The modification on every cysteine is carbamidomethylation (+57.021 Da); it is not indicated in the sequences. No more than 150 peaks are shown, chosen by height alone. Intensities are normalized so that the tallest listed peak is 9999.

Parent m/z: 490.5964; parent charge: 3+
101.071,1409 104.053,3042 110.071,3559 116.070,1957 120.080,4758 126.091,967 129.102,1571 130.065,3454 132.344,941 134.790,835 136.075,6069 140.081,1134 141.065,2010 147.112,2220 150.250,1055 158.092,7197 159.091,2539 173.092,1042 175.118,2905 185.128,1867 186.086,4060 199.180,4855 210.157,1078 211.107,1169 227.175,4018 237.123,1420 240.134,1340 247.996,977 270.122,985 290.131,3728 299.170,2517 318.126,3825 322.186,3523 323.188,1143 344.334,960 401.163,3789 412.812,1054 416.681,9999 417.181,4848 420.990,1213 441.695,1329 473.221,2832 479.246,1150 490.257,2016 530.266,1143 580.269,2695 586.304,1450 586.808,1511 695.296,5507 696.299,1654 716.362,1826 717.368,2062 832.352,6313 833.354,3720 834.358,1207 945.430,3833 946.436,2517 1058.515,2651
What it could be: {"NALILIHDEEFR": "99%"}
Elemental formula: C66H104N18O20
Error: -0.0 ppm
Share of listed intensity explained: 60%
Cleavages seen: 9 of 11
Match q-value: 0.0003
Source protein: Uncharacterized protein LOC116295668 (LOC116295668, A0A6P8HVQ5)
Location: 91-102
Observed mass: 1468.767 Da
Fragment annotation: 175.118 y1 | 322.186 y2 | 580.269 y4 | 695.296 y5 | 832.352 y6 | 416.681 y6++ | 945.430 y7 | 473.221 y7++ | 1058.515 y8 | 586.304 y9++ | 186.086 b2 | 299.170 b3 | 158.092 a2 | 185.128 int(AL) | 199.180 int(LI-CO) | 227.175 int(LI) | 110.071 imm H | 120.080 imm F | 323.188 y2 isotope | 417.181 y6++ isotope | 586.808 y9++ isotope | 696.299 y5 isotope | 833.354 y6 isotope | 834.358 y6 2nd isotope | 946.436 y7 isotope

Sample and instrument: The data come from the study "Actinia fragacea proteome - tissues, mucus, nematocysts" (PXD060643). Species of origin: Actinia fragacea. Protease for the digest: trypsin. Acquisition instrument: Q Exactive HF.